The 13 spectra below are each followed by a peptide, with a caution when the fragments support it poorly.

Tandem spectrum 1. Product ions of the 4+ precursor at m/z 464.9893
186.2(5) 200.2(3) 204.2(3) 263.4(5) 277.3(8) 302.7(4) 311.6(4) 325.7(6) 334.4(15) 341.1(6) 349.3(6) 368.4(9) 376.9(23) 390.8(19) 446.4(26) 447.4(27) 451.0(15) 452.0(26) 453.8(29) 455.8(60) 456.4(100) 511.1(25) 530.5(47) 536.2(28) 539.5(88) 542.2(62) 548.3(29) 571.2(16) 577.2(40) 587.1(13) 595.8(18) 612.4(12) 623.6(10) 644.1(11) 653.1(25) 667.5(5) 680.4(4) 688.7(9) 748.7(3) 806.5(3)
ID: SKEHANIGTIGH(cam)VDHGK, probability 35%; alternatively SKEHANIGTIGHVDH(cam)GK, probability 25%; alternatively SKEHANIGTIGHVD(cam)HGK, probability 15%
Observed mass: 1855.928 Da
Peak labels (top candidate):
186.2 y2-18
204.2 y2
277.3 b5(2+)
334.4 b6(2+)
341.1 y3
390.8 b7(2+)
456.4 y4
511.1 y9(2+)
530.5 y10-18(2+)
536.2 b5-17
539.5 y10(2+)
548.3 y15(3+)
571.2 b16(3+)
595.8 y11(2+)
653.1 y12(2+)
667.5 b6
688.7 y13(2+)
806.5 y7

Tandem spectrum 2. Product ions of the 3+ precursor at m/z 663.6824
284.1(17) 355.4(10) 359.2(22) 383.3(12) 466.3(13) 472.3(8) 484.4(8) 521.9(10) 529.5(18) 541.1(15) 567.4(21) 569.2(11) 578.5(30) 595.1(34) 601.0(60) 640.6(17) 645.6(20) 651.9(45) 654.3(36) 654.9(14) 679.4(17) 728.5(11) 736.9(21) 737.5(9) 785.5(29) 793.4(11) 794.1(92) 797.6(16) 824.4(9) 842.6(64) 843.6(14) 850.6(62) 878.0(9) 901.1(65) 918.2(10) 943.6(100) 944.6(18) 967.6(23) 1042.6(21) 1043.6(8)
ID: GMTLNDSHIFVR(+10)PDQIK(+8), probability 99%
Modified residues: a heavy SILAC label on R12 and a heavy SILAC label on K17
Matched intensity: 35%
From protein: Threonine--tRNA ligase (thrS, A6QHL6)
Residues: 380-396
Observed mass: 1988.025 Da
Peak labels:
567.4 y9(2+) or y14(3+)
601.0 y15(3+)
679.4 y11(2+)
736.9 y12(2+)
794.1 y13(2+)
797.6 b14(2+)
850.6 y14(2+)
901.1 y15(2+)
918.2 b16(2+)

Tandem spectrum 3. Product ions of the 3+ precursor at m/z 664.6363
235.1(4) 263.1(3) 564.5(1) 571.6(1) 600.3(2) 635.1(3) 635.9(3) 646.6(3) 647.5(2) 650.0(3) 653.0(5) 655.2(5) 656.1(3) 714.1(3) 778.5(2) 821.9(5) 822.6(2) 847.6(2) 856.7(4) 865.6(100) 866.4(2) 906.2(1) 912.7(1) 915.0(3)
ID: unidentified
Observed mass: 1990.887 Da

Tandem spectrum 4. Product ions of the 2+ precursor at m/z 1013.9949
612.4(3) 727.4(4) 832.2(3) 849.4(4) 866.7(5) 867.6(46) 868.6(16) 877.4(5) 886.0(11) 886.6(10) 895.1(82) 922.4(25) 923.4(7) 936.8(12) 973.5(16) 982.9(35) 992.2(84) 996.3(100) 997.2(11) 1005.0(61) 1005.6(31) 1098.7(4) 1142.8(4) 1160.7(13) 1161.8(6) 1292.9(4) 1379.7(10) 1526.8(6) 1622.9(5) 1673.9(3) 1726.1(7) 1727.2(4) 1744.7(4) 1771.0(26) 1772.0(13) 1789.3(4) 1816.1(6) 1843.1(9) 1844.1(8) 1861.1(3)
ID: HTPFFSNYR(+10)PQFYFR(+10), probability 60%
Observed mass: 2025.975 Da
Peak labels:
612.4 b5-18
849.4 y6-18
867.6 y6
868.6 y6 isotope
886.0 y13-18(2+)
895.1 y13(2+)
922.4 b14(2+)
936.8 y14-18(2+)
1005.0 precursor-18(2+)
1142.8 b9-18
1160.7 b9
1161.8 b9 isotope
1292.9 y9-18
1379.7 y10-18
1526.8 y11-18
1673.9 y12-18
1771.0 y13-18
1772.0 y13-18 isotope
1843.1 b14
1844.1 b14 isotope

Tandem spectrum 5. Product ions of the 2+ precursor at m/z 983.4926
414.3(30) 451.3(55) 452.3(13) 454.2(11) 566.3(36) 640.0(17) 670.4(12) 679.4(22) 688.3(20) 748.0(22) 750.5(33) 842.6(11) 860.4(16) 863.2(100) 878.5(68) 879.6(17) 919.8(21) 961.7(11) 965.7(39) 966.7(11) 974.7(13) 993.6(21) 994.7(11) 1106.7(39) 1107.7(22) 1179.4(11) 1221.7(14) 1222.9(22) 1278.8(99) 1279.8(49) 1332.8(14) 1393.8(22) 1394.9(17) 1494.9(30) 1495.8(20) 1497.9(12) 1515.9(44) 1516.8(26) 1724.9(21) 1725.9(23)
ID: (cam)-ALTETDGDIDKAIDYLR, probability 85%
Modified residues: carbamidomethylation on the N-terminus
Matched intensity: 87%
From protein: Elongation factor Ts (tsf, A6QGF7)
Residues: 26-42
Observed mass: 1964.971 Da
Peak labels:
451.3 y3
452.3 y3 isotope
454.2 b4-18
566.3 y4
640.0 y11(2+)
670.4 b6-18
679.4 y5
688.3 b6
748.0 y13(2+)
750.5 y6
842.6 b8-18
860.4 b8
863.2 y15(2+)
878.5 y7
879.6 y7 isotope
919.8 y16(2+)
974.7 precursor-18(2+)
993.6 y8
994.7 y8 isotope
1106.7 y9
1107.7 y9 isotope
1221.7 y10
1278.8 y11
1279.8 y11 isotope
1393.8 y12
1394.9 y12 isotope
1494.9 y13
1495.8 y13 isotope
1497.9 b14-18
1515.9 b14
1516.8 b14 isotope
1724.9 y15
1725.9 y15 isotope

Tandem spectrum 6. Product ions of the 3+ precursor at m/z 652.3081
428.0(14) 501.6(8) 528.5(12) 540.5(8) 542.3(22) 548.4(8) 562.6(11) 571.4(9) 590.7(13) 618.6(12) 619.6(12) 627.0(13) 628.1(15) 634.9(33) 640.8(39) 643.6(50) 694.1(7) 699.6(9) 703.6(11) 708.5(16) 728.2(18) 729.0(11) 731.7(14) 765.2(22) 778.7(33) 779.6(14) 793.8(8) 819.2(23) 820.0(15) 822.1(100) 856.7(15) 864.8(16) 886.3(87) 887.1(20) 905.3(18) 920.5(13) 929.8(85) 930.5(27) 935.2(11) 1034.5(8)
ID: PSGASTGEHEAVELRDGDK, probability 99%
Modified residues: none
Matched intensity: 52%
From protein: Enolase (eno, A6QF85)
Residues: 38-56
Observed mass: 1953.902 Da
Peak labels:
501.6 y9(2+)
548.4 y15(3+)
562.6 b12(2+)
627.0 b13(2+)
634.9 y11(2+)
699.6 y12(2+)
703.6 y6
728.2 y13(2+)
778.7 y14(2+)
819.2 b16(2+)
822.1 y15(2+)
886.3 y17(2+)
905.3 b18(2+)
929.8 y18(2+)

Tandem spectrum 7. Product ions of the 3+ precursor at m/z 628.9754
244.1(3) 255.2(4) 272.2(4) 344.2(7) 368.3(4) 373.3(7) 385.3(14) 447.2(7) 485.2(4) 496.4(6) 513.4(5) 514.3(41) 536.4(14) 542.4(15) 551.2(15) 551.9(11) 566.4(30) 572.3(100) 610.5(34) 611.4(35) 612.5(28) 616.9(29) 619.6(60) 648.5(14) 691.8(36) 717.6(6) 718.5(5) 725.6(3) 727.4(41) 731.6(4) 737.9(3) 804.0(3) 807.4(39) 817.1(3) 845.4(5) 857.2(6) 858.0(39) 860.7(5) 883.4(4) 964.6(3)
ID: GITC(cam)ASAGNHAQGVAYTAK(+8), probability 99%
Modified residues: carbamidomethylation on C4 and a heavy SILAC label on K19
Matched intensity: 40%
From protein: L-threonine dehydratase biosynthetic IlvA (ilvA, Q99SJ1)
Residues: 75-93
Observed mass: 1883.904 Da
Peak labels:
244.1 a3
272.2 b3
572.3 y17(3+) or b6-18
648.5 y13(2+)
691.8 y14(2+)
727.4 y15(2+)
807.4 y16(2+)
845.4 y8
858.0 y17(2+)

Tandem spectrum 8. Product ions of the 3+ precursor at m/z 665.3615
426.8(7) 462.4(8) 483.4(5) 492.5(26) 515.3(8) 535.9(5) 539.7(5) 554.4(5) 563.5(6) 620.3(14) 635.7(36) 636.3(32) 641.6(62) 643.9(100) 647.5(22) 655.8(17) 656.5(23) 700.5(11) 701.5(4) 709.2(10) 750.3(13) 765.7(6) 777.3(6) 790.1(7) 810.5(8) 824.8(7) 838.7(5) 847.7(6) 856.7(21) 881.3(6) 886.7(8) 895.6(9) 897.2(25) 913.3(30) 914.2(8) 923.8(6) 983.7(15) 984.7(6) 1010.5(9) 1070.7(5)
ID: APIGRPSPM(ox)SPWGKPTLGK isolated at M+1, probability 98%
Modified residues: oxidation on M9
Matched intensity: 48%
From protein: Large ribosomal subunit protein uL2 (rplB, A6QJ89)
Residues: 239-257
Observed mass: 1993.063 Da (M+1 peak)
Peak labels:
492.5 y9(2+)
515.3 y5
535.9 y10(2+)
554.4 b11(2+)
635.7 y18-18(3+)
641.6 y18(3+)
647.5 b12(2+)
700.5 y7
750.3 y14(2+)
856.7 y16(2+)
886.7 y8 or b17-18(2+)
895.6 b17(2+)
913.3 y17(2+)
983.7 y9
984.7 y9 isotope
1010.5 b10
1070.7 y10

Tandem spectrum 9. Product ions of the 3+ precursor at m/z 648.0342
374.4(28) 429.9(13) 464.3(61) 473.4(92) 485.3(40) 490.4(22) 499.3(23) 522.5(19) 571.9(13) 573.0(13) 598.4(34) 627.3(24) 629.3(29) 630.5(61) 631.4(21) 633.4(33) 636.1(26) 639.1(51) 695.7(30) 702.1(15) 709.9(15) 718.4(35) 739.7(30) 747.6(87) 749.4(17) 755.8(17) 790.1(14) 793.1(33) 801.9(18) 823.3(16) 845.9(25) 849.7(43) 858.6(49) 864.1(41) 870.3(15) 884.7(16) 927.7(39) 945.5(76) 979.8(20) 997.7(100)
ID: (+26)-ISLSIKDTLPTPFENIK, probability 35%
Observed mass: 1941.081 Da
Peak labels:
374.4 y3
473.4 y8(2+)
490.4 b9-18(2+)
499.3 b9(2+)
522.5 b5-18
598.4 b11(2+)
702.1 y12(2+)
747.6 y6
801.9 y14(2+)
858.6 y15(2+)
884.7 b8
945.5 y8
979.8 b9-18
997.7 b9

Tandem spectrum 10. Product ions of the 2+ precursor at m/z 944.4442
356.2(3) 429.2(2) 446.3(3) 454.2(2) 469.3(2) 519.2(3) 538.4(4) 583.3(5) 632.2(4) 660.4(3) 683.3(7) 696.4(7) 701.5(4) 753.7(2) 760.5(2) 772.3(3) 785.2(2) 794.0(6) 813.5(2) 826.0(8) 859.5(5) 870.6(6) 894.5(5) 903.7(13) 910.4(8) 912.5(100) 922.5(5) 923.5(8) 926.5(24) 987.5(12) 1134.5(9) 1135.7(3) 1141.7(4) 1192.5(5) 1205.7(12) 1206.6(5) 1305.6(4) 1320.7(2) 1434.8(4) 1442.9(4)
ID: TK(+8)TDNDAFGAYLHM(ox)GGR(+10), probability 99%
Modified residues: a heavy SILAC label on K2, oxidation on M14 and a heavy SILAC label on R17
Matched intensity: 63%
From protein: Elongation factor Ts (tsf, A6QGF7)
Residues: 146-162
Observed mass: 1886.874 Da
Peak labels:
429.2 y4-17
446.3 y4
454.2 b4
583.3 y5
683.3 b6
696.4 y6
826.0 y15(2+)
859.5 y7
912.5 y8-18
987.5 y9
1134.5 y10
1135.7 y10 isotope
1192.5 b11
1205.7 y11
1206.6 y11 isotope
1305.6 b12
1320.7 y12
1434.8 y13
1442.9 b13

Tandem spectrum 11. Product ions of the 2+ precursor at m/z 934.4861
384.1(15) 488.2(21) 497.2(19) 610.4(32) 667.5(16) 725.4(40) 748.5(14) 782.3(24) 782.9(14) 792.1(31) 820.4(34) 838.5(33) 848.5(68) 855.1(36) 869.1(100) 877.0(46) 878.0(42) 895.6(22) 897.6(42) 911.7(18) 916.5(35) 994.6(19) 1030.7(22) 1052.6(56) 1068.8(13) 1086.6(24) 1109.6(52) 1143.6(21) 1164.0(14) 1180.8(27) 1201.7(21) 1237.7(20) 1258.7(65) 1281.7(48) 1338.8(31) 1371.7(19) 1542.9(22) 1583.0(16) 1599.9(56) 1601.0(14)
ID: (cam)-DISDVTKDVIDILDHL, probability 60%; alternatively D(cam)ISDVTKDVIDILDHL, probability 5%
Observed mass: 1866.958 Da
Peak labels (top candidate):
384.1 y3
488.2 b4
497.2 y4
610.4 y5
725.4 y6
748.5 y13(2+)
782.9 y14-18(2+)
792.1 y14(2+)
838.5 y7
848.5 y15(2+)
869.1 b15(2+)
1030.7 b9
1052.6 y9
1143.6 b10
1180.8 y10
1258.7 b11
1281.7 y11
1371.7 b12
1583.0 y14
1599.9 b14
1601.0 b14 isotope

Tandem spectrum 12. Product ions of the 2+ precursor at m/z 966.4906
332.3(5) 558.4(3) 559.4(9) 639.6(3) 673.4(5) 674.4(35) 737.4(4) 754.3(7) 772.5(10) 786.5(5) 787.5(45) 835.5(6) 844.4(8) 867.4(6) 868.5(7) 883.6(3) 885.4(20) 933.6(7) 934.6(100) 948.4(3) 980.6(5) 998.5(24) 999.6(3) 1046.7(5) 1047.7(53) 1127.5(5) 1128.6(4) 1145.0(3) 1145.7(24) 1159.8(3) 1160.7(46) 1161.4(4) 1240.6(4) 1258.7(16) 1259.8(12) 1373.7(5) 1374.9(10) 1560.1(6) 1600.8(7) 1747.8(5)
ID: DEQGQDVLLFIDNIFR(+10), probability 99%
Modified residues: a heavy SILAC label on R16
Matched intensity: 92%
From protein: ATP synthase subunit beta (atpD, A6QIU7)
Residues: 238-253
Observed mass: 1930.967 Da
Peak labels:
332.3 y2
558.4 b5
559.4 y4
673.4 b6
674.4 y5
754.3 b7-18
772.5 b7
787.5 y6
835.5 y14-18(2+)
844.4 y14(2+)
867.4 b8-18
868.5 b8-17
885.4 b8
934.6 y7
980.6 b9-18
998.5 b9
999.6 b9 isotope
1047.7 y8
1127.5 b10-18
1145.7 b10
1160.7 y9
1240.6 b11-18
1258.7 b11
1259.8 y10
1373.7 b12
1374.9 y11
1560.1 y13
1600.8 b14
1747.8 b15

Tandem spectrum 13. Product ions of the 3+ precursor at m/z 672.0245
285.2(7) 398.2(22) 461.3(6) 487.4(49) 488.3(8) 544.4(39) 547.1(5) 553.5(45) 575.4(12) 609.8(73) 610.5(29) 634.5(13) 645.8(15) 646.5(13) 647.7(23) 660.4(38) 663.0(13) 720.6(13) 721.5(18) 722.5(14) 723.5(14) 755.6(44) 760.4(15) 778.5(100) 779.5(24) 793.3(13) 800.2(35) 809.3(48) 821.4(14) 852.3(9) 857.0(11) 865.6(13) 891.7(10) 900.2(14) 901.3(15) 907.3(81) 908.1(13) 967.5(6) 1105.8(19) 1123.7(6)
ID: (cam)-LNLPDLPTTTIGSFPQSR, probability 70%
Observed mass: 2013.052 Da
Peak labels:
285.2 b2
398.2 b3
461.3 b8(2+)
487.4 y4
488.3 y4 isotope
553.5 b10-18(2+)
609.8 b11-18(2+)
610.5 b5
634.5 y5
646.5 y12(2+)
647.7 b12(2+)
721.5 y6
723.5 b6
755.6 b14-18(2+)
760.4 y7-18 or y14(2+)
778.5 y7
779.5 y7 isotope
809.3 y15(2+)
865.6 y16(2+)
1123.7 b10

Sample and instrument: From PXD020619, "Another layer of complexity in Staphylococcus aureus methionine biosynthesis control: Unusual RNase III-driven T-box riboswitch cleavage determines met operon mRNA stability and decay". organism=Staphylococcus aureus subsp. aureus str. Newman. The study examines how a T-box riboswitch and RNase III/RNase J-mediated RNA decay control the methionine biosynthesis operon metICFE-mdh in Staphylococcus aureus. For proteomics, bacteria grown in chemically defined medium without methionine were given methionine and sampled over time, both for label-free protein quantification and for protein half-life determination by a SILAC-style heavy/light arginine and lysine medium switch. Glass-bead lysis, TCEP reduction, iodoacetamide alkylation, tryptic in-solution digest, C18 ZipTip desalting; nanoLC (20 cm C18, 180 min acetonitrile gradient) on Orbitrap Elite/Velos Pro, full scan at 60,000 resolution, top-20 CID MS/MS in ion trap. Protease for the digest: trypsin. MS2 resolution: low (0.5 m/z tolerance).